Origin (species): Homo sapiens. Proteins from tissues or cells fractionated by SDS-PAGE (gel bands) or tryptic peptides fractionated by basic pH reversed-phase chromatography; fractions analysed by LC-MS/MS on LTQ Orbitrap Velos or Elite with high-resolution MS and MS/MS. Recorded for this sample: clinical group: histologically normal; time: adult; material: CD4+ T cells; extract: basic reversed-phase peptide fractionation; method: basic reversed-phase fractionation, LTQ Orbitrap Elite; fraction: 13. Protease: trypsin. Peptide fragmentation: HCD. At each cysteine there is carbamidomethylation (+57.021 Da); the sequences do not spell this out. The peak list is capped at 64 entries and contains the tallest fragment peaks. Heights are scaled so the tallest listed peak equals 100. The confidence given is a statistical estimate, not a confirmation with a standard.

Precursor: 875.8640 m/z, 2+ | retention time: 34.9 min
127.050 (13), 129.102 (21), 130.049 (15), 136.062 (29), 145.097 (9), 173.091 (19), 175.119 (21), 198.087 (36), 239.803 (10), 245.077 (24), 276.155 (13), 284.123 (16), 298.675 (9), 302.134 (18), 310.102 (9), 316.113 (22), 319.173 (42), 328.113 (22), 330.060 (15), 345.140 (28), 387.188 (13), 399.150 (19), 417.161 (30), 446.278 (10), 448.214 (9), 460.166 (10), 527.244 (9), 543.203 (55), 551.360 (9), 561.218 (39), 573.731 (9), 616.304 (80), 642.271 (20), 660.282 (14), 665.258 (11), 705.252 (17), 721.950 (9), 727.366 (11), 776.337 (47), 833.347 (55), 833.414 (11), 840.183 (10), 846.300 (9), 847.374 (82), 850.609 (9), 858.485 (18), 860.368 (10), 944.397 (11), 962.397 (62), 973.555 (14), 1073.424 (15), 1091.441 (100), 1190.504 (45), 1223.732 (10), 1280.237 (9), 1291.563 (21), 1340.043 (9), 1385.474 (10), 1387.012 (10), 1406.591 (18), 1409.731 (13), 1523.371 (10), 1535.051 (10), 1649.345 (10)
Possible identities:
- [Carbamyl]-TAEDTVEDACPAEGSR | almost certain, 99%
Monoisotopic mass: 1749.7112 Da | Bonds covered: 11 of 15 | Organism: Homo sapiens | Precursor neutral mass: 1749.713 Da | Residues the ladder does not order: T1-E3, P11-A12, G14-S15
Fragment annotation: 175.12 (y1), 319.17 (y3), 448.21 (y4), 616.30 (y6), 776.34 (y7), 847.37 (y8), 962.40 (y9), 1091.44 (y10), 1190.50 (y11), 1291.56 (y12), 1406.59 (y13), 345.14 (b3), 460.17 (b4), 561.22 (b5), 660.28 (b6), 1073.42 (y10-H2O), 198.09 (b2-H2O), 543.20 (b5-H2O), 642.27 (b6-H2O), 245.08 (int ED), 316.11 (int AED), 417.16 (int AEDT)